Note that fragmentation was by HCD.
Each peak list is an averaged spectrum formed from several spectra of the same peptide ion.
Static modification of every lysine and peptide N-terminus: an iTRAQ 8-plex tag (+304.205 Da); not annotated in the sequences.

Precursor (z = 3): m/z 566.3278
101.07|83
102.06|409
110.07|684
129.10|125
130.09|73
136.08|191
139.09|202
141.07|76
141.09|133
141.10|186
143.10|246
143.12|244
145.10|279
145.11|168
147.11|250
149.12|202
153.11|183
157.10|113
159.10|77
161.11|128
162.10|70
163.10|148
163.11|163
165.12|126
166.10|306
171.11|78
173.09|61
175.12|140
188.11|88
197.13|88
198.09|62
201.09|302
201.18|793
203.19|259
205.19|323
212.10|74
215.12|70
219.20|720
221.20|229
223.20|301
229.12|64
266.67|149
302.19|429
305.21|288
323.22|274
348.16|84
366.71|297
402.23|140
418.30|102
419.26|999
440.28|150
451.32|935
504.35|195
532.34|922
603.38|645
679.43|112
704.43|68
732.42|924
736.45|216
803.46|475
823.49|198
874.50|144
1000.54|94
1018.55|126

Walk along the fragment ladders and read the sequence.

The precursor m/z of 566.3278 at charge 3+ translates to a neutral mass of 1695.962 Da.

y series, reading in from the C-terminus, initial value water plus a proton (19.018):
y1 451.32: +432.30 = K(+304.21)
y3 679.43: +228.11 = a gap consistent with D + L/I, or E + V, or M + P
y4 736.45: +57.02 = G
y5 823.49: +87.04 = S
Difference between MH+ and the last y ion: 873.48 = a gap that this step does not resolve

Start at 1.007 (a proton) and follow the b series from the N-terminus:
b1 419.26: +418.25 = N with the terminal +304.21
b2 532.34: +113.08 = L/I
b3 603.38: +71.04 = A
b4 732.42: +129.04 = E
b5 803.46: +71.04 = A
b6 874.50: +71.04 = A
b8 1018.55: +144.05 = a gap consistent with G + S
The whole peptide (MH+ - H2O) lies 660.41 above the last b ion, matching a gap that this step does not resolve

Sequence with mass gaps: NLAEAASG[gap 228.11]K. L is written for L/I.

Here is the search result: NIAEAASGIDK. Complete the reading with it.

Gap 228.11 -> ID (228.111)
Its calculated mass is 1695.962 Da, and the precursor gives 1695.962.

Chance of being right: 0.99
Peak assignments: 102.06 = imm E | 305.21 = cleaved tag | 419.26 = b1+ | 451.32 = y1+ | 504.35 = a2+ | 532.34 = b2+ | 603.38 = b3+ | 679.43 = y3+ | 704.43 = a4+ | 732.42 = b4+ | 736.45 = y4+ | 803.46 = b5+ | 823.49 = y5+ | 874.50 = b6+ | 1000.54 = b8-H2O+ | 1018.55 = b8+